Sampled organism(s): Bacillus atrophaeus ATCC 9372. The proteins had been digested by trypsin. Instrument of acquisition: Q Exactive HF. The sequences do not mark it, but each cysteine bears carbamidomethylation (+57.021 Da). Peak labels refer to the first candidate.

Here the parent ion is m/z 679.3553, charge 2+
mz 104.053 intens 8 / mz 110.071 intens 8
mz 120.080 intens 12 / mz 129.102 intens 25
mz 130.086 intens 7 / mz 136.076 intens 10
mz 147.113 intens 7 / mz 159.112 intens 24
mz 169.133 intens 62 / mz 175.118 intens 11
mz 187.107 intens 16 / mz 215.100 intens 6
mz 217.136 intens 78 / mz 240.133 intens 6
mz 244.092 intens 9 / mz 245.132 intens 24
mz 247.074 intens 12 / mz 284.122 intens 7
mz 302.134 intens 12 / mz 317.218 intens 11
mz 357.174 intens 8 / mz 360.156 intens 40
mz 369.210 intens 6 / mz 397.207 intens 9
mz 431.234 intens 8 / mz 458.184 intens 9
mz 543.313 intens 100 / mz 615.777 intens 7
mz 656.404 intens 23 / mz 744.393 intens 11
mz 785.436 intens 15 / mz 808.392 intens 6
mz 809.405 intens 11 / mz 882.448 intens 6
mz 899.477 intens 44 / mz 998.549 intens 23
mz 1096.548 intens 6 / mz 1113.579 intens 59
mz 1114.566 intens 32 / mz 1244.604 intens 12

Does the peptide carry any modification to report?
No, there is none to report.

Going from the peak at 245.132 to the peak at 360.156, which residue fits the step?
With a residue mass of 115.027, aspartate (D) matches the gap of 115.024.

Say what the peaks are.
- y1 +K, 147.113
- y3 +GI, 317.218
- y5 +PE, 543.313
- y6 +L, 656.404
- y7 +E, 785.436
- y8 +N, 899.477
- y9 +V, 998.549
- y10 +D, 1113.579
- y11 +M, 1244.604
- b2 +IM, 245.132
- b3 +D, 360.156
- y1-H2O, 129.102
- y1-NH3, 130.086
- y8-NH3, 882.448
- y10-NH3, 1096.548
- a2, 217.136
- DV-CO internal, 187.107
- DV internal, 215.100
- NE internal, 244.092
- MD internal, 247.074
- PEG internal, 284.122
- NEL internal, 357.174
- LPEG internal, 397.207
- DVNE internal, 458.184
- immonium M, 104.053

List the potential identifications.
IMDVNELPEGIK
Conf.: 99%

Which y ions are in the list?
y1, y3, y5, y6, y7, y8, y9, y10 and y11.

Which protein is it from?
Intracellular serine protease (BATR1942_04315, A0ABM5LVQ0), residues 16 to 27.

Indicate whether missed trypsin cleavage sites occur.
No site was missed.